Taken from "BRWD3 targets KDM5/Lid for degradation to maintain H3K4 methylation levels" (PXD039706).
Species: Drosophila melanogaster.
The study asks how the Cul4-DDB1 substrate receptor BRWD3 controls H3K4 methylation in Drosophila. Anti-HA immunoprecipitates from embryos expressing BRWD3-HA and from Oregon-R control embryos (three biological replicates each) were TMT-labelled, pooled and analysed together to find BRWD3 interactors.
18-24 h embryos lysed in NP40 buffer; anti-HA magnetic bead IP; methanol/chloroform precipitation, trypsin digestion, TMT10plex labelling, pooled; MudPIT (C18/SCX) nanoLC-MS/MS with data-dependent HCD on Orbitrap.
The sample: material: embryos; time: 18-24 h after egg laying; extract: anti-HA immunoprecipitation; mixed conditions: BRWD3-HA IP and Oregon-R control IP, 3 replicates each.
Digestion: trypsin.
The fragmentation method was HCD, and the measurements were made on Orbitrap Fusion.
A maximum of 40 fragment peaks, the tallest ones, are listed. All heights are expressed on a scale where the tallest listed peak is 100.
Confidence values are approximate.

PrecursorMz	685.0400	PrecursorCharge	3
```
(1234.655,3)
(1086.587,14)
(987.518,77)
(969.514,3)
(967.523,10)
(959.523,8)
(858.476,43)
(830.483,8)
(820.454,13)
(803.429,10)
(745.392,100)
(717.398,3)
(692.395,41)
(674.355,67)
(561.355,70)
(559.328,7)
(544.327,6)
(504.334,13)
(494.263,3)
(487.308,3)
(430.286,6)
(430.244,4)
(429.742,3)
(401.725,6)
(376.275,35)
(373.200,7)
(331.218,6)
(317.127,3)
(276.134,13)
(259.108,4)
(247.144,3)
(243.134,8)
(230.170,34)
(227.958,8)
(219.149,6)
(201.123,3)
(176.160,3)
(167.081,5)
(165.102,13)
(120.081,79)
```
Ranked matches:
1. (+229.16)-TVEDALEVFQMGQK(+229.16) - 99%
Modified residues: a TMT 6/10/11-plex tag on the N-terminus and a TMT 6/10/11-plex tag on K14; Molecular formula: C85[13C]8H151N19[15N]2O28S; Precursor error: +0.7 ppm; Share of listed intensity explained: 92%; Bonds covered: 13 of 13; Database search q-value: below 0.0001; Taxon: Drosophila melanogaster; Observed mass: 2052.098 Da
Fragment assignments: 745.392 -> b5 | 120.081 -> F immonium | 987.518 -> b7 | 561.355 -> y3 | 674.355 -> b4 | 858.476 -> b6 | 692.395 -> y4 | 376.275 -> y1 | 230.170 -> whole tag | 1086.587 -> b8 | 276.134 -> int. FQ | 504.334 -> y2 | 820.454 -> y5 | 967.523 -> y6 | 803.429 -> y5-NH3 | 243.134 -> int. LE | 830.483 -> a6 | 959.523 -> a7 | 559.328 -> b3 | 219.149 -> int. VF-CO | 430.286 -> b2 | 331.218 -> b1 | 544.327 -> y3-NH3 | 247.144 -> int. VF | 717.398 -> a5 | 969.514 -> b7-H2O | 487.308 -> y2-NH3 | 317.127 -> int. QMG